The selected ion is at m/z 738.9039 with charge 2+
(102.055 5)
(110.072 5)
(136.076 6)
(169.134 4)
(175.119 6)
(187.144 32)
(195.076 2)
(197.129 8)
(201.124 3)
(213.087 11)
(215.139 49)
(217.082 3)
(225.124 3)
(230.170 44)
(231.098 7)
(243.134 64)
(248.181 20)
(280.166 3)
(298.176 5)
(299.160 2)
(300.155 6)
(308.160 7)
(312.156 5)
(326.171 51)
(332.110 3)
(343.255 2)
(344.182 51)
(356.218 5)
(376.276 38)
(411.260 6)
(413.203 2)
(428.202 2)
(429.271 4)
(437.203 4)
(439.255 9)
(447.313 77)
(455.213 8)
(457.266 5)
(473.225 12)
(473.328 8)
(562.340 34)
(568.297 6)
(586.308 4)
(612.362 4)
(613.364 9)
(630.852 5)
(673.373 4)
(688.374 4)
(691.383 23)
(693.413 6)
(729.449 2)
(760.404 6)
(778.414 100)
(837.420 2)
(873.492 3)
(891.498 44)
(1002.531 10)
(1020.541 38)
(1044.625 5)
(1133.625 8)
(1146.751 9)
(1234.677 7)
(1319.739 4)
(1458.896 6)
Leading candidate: IETIEISEDAK(tmt)
Est. probability: 0.99
Calculated monoisotopic mass: 1475.7922 Da | Share of listed intensity explained: 78% | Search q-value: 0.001 | Taxon: Staphylococcus aureus | Observed mass: 1475.793 Da | Order not fixed by the main ion series: I1-E2
Ion assignments: imm. E = 102.055, internal-IS = 201.124, internal-ET-18 = 213.087, a2 = 215.139, internal-SE = 217.082, b2-18 = 225.124, intact tag = 230.170, internal-ET = 231.098, b2 = 243.134, b3-18 = 326.171, internal-SED = 332.110, b3 = 344.182, internal-IEI = 356.218, y1 = 376.276, a4 = 429.271, b4-18 = 439.255, y2 = 447.313, b4 = 457.266, internal-ETIE = 473.225, y3 = 562.340, b5-18 = 568.297, b5 = 586.308, y4-18 = 673.373, y4 = 691.383, y5-18 = 760.404, y5 = 778.414, y6-18 = 873.492, y6 = 891.498, y7-18 = 1002.531, y7 = 1020.541, y8 = 1133.625, y9 = 1234.677

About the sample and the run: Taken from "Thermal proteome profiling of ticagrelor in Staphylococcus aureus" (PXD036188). Species sampled: Staphylococcus aureus. Sample details: tmt mix: ticagrelor doses and temperatures (2D thermal proteome profiling). Protein cleavage by trypsin. The data come from Q Exactive.